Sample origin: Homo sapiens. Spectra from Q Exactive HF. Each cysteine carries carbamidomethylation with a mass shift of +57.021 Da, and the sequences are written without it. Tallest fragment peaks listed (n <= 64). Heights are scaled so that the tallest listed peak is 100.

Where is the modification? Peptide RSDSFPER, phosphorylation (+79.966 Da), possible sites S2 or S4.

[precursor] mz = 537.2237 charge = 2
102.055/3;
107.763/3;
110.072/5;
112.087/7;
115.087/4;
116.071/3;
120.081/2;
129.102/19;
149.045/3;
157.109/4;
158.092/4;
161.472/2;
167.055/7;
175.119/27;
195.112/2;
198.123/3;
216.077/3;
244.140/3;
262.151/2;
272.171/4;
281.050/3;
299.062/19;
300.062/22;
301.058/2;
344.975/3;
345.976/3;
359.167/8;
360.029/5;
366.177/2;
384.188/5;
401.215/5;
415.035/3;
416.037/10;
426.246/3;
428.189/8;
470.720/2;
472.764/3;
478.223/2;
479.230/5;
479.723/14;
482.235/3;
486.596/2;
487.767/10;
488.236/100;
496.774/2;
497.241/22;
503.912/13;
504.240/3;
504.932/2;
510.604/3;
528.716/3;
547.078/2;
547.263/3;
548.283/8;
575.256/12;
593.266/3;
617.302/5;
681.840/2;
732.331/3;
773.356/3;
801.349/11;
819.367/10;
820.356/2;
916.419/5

The answer is S4, corresponding to RSDS[+79.9663]FPER. Putting the modification on S4 matches b2 at 244.140 and b3 at 359.167; putting it on S2 does not.

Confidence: 0.99
Fragment annotation:
  102.055 Imm-E
  112.087 Imm-R-NH3
  120.081 Imm-F
  157.109 y1-H2O
  158.092 y1-NH3
  175.119 y1
  244.140 b2
  359.167 b3
  384.188 y3-NH3
  401.215 y3
  428.189 b4-H3PO4
  488.236 parent-H3PO4 2+
  528.716 parent-NH3 2+
  548.283 y4
  575.256 b5-H3PO4
  617.302 y5-H3PO4
  732.331 y6-H3PO4
  801.349 b7-H3PO4
  819.367 y7-H3PO4
  820.356 y7-H3PO4 13C